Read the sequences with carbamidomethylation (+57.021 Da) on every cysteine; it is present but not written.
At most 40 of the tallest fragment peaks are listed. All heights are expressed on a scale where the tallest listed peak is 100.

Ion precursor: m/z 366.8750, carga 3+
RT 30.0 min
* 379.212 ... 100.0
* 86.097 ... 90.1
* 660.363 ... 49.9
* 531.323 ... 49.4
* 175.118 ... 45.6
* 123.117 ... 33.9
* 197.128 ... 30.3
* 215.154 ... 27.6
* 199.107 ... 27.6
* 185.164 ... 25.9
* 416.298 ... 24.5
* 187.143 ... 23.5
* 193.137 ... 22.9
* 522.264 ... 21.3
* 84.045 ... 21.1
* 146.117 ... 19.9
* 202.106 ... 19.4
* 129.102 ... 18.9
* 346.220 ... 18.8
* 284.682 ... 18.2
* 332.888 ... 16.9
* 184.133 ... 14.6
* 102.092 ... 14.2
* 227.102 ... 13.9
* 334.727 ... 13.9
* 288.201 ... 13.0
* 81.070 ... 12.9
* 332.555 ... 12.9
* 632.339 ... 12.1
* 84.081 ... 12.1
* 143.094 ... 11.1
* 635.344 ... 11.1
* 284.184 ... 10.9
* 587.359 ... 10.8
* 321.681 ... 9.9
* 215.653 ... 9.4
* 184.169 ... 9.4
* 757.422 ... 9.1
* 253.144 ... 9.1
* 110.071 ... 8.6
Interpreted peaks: 175.118 (y1 +R); 288.201 (y2 +L); 416.298 (y3 +K); 531.323 (y4 +D); 660.363 (y5 +E); 757.422 (y6 +P); 379.212 (y6^2); 253.144 (y6^3); 321.681 (y5-H2O^2); 197.128 (internal-VP); 199.107 (internal-PE-CO); 227.102 (internal-PE); 84.045 (imm E-H2O); 84.081 (imm K-NH3); 86.097 (imm L/I)
Rank 1: ELVPEDKLR, 99%
Mods: none
Chemical formula: C48H83N13O16
Monoisotopic mass: 1097.6081 Da
Error: -4.5 ppm
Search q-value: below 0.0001
From protein: DNA-directed RNA polymerase subunit beta' (rpoC, A0A0K2G9J9)

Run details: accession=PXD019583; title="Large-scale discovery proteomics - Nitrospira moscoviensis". Species of origin: Nitrospira moscoviensis. Digested with trypsin. Source instrument: Q Exactive.